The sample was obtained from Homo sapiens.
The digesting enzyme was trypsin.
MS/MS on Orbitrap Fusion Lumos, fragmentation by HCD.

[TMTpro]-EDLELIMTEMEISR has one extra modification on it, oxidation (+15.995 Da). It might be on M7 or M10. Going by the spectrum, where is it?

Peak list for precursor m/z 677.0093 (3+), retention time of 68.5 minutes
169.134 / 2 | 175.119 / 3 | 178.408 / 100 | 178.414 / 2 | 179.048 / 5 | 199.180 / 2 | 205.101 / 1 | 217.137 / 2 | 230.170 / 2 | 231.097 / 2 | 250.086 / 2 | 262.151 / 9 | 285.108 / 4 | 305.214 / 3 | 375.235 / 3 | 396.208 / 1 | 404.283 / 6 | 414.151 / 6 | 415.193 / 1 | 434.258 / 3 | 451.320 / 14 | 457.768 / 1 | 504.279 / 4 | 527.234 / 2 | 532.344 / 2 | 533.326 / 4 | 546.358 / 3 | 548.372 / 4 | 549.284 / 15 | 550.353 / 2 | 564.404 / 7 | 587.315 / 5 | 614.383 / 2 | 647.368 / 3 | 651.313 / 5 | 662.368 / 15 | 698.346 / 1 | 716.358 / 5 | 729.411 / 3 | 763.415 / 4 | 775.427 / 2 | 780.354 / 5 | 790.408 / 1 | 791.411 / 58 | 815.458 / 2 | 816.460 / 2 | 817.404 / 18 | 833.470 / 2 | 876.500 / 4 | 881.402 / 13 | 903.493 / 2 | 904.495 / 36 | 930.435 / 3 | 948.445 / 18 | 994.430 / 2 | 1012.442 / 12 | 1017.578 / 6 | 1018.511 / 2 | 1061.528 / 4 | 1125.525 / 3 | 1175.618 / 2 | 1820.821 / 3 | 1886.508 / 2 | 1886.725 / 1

On the basis of y5 at 651.313, y6 at 780.354 and y7 at 881.402, the site that fits is M10, not M7. The site is M10, and the peptide is written [TMTpro]-EDLELIMTEM[Oxidation]EISR.

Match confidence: very strong, 99%
Explained peaks: y1 (175.119), int. TE (231.097), y2 (262.151), intact tag (305.214), y3 (375.235), b1 (434.258), y4 (504.279), b2 (549.284), y5-CH4SO (587.315), y5 (651.313), b3 (662.368), y6-CH4SO (716.358), a4 (763.415), y6 (780.354), b4 (791.411), y7-CH4SO (817.404), a5 (876.500), y7 (881.402), b5 (904.495), y8-CH4SO (948.445), y8-H2O (994.430), y8 (1012.442), b6 (1017.578), y9-CH4SO (1061.528), y9 (1125.525)